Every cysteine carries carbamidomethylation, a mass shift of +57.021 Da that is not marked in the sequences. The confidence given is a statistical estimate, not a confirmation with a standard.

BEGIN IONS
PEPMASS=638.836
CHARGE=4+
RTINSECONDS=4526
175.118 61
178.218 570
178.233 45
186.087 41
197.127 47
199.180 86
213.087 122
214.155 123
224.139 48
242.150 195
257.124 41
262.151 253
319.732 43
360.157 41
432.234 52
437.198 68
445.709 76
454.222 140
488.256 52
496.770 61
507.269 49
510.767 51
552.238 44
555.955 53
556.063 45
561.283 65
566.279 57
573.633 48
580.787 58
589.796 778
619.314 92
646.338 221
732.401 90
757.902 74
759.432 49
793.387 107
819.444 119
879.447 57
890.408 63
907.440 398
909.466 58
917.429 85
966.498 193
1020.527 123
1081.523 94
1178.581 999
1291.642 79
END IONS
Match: ANALHATNNLQIIPDFSLK[+114.0429]DSR
Chance of being right: 99%
Formula: C110H178N34O36; Calculated monoisotopic mass: 2551.3143 Da; Backbone bonds with an ion: 15 of 21; Taxon: Homo sapiens
Fragment matches:
- 175.118: y1
- 262.151: y2
- 619.314: y4
- 732.401: y5
- 819.444: y6
- 966.498: y7
- 1081.523: y8
- 1178.581: y9
- 589.796: y9++
- 1291.642: y10
- 646.338: y10++
- 186.087: b2
- 257.124: b3
- 507.269: b5
- 793.387: b8
- 907.440: b9
- 454.222: b9++
- 1020.527: b10
- 510.767: b10++
- 360.157: y3-NH3
- 580.787: y9-H2O++
- 757.902: y12-H2O++
- 561.283: b6-NH3
- 890.408: b9-NH3
- 445.709: b9-NH3++
- 566.279: b11-NH3++
- 879.447: a9
- 213.087: internal PD
- 214.155: internal LQ-CO
- 242.150: internal LQ

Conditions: The material is from Homo sapiens. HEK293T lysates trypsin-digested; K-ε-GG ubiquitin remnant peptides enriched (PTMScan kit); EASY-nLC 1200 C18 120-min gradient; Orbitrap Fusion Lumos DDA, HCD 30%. Conditions of this sample: strain: HEK293T; material: cells; genotype: mysterin wild type overexpression; extract: K-ε-GG ubiquitin remnant peptide enrichment. Cleaved with trypsin. Acquired on Orbitrap Fusion Lumos with HCD.